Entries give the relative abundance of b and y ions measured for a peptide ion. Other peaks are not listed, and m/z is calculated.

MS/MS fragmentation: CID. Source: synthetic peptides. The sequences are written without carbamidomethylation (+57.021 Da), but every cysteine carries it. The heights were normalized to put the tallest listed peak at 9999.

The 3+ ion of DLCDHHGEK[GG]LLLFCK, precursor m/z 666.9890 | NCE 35
(227.6096,100) y3 2+
(229.1183,600) b2
(284.1516,200) y4 2+
(307.1435,1800) y2
(340.6936,200) y5 2+
(389.1489,700) b3
(389.6505,300) b6 2+
(397.2357,200) y6 2+
(418.1612,300) b7 2+
(454.2119,2900) y3
(482.6825,1600) b8 2+
(504.1759,700) b4
(518.3046,1300) y7 2+
(567.2960,6298) y4
(582.8259,400) y8 2+
(603.7515,4199) b9 2+
(611.3367,1999) y9 2+
(641.2348,600) b5
(660.2935,1899) b10 2+
(680.3800,6098) y5
(716.8355,3601) b11 2+
(748.3956,4699) y11 2+
(773.3776,2800) b12 2+
(778.2937,1500) b6
(793.4641,3100) y6
(805.9090,2300) y12 2+
(835.3152,600) b7
(846.9117,1400) b13 2+
(885.9244,9999) y13 2+
(926.9271,1800) b14 2+
(942.4664,200) y14 2+
(964.3577,900) b8
(1035.6019,900) y7
(1164.6445,100) y8
(1206.4956,100) b9
(1221.6660,400) y9
(1319.5797,100) b10
(1358.7250,100) y10

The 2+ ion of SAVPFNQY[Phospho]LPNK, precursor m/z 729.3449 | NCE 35
(358.2085,300) y3
(471.2926,100) y4
(600.7761,9999) y9 2+
(650.3103,500) y10 2+
(714.3222,200) y5
(956.4237,100) y7
(1100.4812,400) b9
(1200.5449,600) y9

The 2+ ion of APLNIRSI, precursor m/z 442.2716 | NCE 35
(169.0972,800) b2
(219.1339,200) y2
(282.1812,400) b3
(333.2083,300) b6 2+
(358.2267,800) y6 2+
(375.2350,1100) y3
(376.7243,600) b7 2+
(396.2242,500) b4
(406.7531,9999) y7 2+
(488.3191,1300) y4
(509.3082,300) b5
(602.3621,3200) y5
(665.4093,300) b6
(715.4461,2800) y6
(752.4413,200) b7
(812.4988,200) y7

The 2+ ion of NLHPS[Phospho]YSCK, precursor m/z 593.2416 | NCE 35
(228.1343,400) b2
(307.1435,400) y2
(365.1932,7699) b3
(394.1755,700) y3
(411.1486,200) y6 2+
(440.1735,200) b7 2+
(462.2459,200) b4
(479.6781,9999) y7 2+
(520.1888,200) b8 2+
(536.2201,2199) y8 2+
(557.2388,1400) y4
(629.2443,300) b5
(724.2372,4099) y5
(792.3076,200) b6
(821.2899,6801) y6
(879.3397,200) b7
(958.3488,1200) y7
(1039.3704,400) b8

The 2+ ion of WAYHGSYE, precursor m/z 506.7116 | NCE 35
(148.0604,1471) y1
(258.1237,1765) b2
(311.1237,3823) y2
(398.1558,9999) y3
(421.1870,294) b3
(433.1850,3530) b7 2+
(455.1772,882) y4
(558.2460,1471) b4
(592.2361,588) y5
(615.2674,588) b5
(702.2994,2942) b6
(755.2995,5292) y6
(826.3366,1765) y7
(865.3628,7060) b7

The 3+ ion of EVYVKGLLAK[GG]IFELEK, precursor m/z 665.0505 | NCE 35
(229.1183,500) b2
(259.6447,100) y4 2+
(276.1554,1000) y2
(389.2395,2900) y3
(392.1816,400) b3
(491.2500,500) b4
(510.7899,3501) y7 2+
(518.2820,3200) y4
(546.3084,8100) y8 2+
(602.8505,3100) y9 2+
(608.3585,500) b10 2+
(619.3450,200) b5
(665.3505,200) y5
(676.3665,100) b6
(687.9032,1400) y11 2+
(738.4347,300) b12 2+
(751.9507,2400) y12 2+
(778.4345,9999) y6
(789.4505,600) b7
(801.4849,3100) y13 2+
(802.9560,700) b13 2+
(859.4980,600) b14 2+
(883.0165,5497) y14 2+
(902.5346,1200) b8
(924.0193,1300) b15 2+
(932.5508,200) y15 2+
(973.5717,1600) b9
(1020.5724,1300) y7
(1091.6095,800) y8

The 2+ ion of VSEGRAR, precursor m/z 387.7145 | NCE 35
(175.1190,3999) y1
(187.1077,2400) b2
(230.1430,9999) y4 2+
(246.1561,1500) y2
(265.1401,100) b5 2+
(294.6642,1700) y5 2+
(300.6586,700) b6 2+
(316.1503,200) b3
(338.1803,5200) y6 2+
(373.1718,4599) b4
(402.2572,600) y3
(459.2786,1800) y4
(529.2729,1500) b5
(588.3212,1200) y5
(600.3100,2300) b6
(675.3533,900) y6

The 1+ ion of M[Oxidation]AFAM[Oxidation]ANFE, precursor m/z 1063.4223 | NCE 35
(366.1482,300) b3
(409.1718,200) y3
(437.1853,400) b4
(480.2089,700) y4
(584.2207,1600) b5
(627.2443,1500) y5
(655.2578,2099) b6
(698.2814,2199) y6
(769.3008,3300) b7
(845.3498,2900) y7
(916.3869,9999) y8